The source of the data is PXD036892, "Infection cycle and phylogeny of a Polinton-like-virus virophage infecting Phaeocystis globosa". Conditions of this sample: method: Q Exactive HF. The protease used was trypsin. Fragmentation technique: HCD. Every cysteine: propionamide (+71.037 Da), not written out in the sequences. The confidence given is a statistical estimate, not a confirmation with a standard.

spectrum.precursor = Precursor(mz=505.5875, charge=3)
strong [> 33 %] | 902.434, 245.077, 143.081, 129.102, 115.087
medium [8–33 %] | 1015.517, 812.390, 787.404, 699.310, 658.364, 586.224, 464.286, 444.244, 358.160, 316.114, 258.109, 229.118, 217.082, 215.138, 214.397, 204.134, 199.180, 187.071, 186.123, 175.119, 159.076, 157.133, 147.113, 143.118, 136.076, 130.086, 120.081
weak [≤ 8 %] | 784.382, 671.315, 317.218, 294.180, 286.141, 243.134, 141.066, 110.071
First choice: AADEIIDEGHFIGK (confident, 99%)
Theoretical neutral mass: 1513.7413 Da
Matched intensity: 79%
Matched peaks: 110.071 H immonium | 115.087 a2 | 120.081 F immonium | 129.102 y1-H2O | 130.086 y1-NH3 | 143.081 b2 | 147.113 y1 | 159.076 AD-CO internal | 186.123 y2-H2O | 187.071 AD internal | 204.134 y2 | 215.138 EI-CO internal | 217.082 DE-CO internal | 229.118 ID internal | 243.134 EI internal | 245.077 DE internal | 258.109 b3 | 316.114 ADE internal | 317.218 y3 | 358.160 DEI internal | 464.286 y4 | 658.364 y6 | 787.404 y7 | 902.434 y8 | 1015.517 y9